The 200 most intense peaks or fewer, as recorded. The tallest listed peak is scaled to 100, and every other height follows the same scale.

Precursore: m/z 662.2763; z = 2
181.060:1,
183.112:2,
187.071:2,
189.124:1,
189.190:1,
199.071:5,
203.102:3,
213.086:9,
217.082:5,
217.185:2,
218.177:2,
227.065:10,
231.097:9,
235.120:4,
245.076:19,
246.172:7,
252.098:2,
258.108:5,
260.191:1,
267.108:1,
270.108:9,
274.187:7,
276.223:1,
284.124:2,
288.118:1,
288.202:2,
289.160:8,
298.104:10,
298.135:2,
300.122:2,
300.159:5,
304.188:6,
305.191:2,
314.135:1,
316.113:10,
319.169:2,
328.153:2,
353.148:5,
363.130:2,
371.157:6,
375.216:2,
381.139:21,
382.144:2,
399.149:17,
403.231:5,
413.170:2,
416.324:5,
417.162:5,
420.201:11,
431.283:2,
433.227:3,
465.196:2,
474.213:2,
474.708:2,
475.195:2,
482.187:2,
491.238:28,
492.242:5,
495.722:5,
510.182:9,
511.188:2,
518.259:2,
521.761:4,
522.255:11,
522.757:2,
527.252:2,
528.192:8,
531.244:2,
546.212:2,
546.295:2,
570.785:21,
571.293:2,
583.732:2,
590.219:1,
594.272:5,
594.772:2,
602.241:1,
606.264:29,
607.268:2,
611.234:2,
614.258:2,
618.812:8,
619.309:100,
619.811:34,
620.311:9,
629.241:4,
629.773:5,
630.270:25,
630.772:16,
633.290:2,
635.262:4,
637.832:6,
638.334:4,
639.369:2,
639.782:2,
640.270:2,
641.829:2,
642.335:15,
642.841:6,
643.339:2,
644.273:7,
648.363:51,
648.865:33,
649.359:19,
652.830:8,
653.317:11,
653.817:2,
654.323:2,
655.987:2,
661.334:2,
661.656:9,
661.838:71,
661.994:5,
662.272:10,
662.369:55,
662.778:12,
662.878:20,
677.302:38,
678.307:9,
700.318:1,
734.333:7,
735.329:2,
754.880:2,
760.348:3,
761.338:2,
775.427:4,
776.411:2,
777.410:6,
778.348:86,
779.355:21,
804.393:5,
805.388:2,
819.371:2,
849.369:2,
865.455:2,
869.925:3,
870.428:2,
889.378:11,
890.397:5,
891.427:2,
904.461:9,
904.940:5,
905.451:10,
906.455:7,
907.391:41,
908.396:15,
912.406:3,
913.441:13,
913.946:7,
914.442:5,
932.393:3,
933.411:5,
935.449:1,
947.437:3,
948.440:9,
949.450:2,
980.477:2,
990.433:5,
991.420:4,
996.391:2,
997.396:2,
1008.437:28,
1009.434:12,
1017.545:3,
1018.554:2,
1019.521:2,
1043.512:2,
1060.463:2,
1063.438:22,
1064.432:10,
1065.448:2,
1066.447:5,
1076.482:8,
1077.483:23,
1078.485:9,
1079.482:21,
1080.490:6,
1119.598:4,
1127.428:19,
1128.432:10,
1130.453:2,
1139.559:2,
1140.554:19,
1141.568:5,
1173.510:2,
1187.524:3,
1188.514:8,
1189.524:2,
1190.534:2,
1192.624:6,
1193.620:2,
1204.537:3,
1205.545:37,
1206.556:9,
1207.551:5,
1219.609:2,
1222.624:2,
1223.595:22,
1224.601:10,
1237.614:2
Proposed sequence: EDATETADAMNR
Confidence in the match: 99%
Chemical formula: C50H82N16O24S
Calculated mass: 1322.5409 Da
Error: -2.1 ppm
Identified fragments: 778.348 y7, 907.391 y8, 677.302 y6, 606.264 y5, 491.238 y4, 1008.437 y9, 1079.482 y10, 779.355 y7 iso1, 245.076 b2, 399.149 b4-H2O, 908.396 y8 iso1, 662.778 parent++ iso1, 1009.434 y9 iso1, 420.201 y3, 889.378 y8-H2O, 298.104 b3-H2O, 662.272 parent++, 227.065 b2-H2O, 316.113 b3, 678.307 y6 iso1, 289.160 y2, 528.192 b5-H2O, 1080.490 y10 iso1, 495.722 y9-H2O++, 258.108 int(ADA), 417.162 b4, 492.242 y4 iso1, 990.433 y9-H2O, 217.082 a2, 991.420 y9-NH3, 629.241 b6-H2O, 607.268 y5 iso1, 474.213 y4-NH3, 288.118 a3

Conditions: The biological material was derived from Homo sapiens. Experimental condition: strain: BT-474; material: cultured breast cancer cells; extract: full proteome, hydrophilic strong anion exchange fractionation; fraction: 19. Fragmentation type: HCD.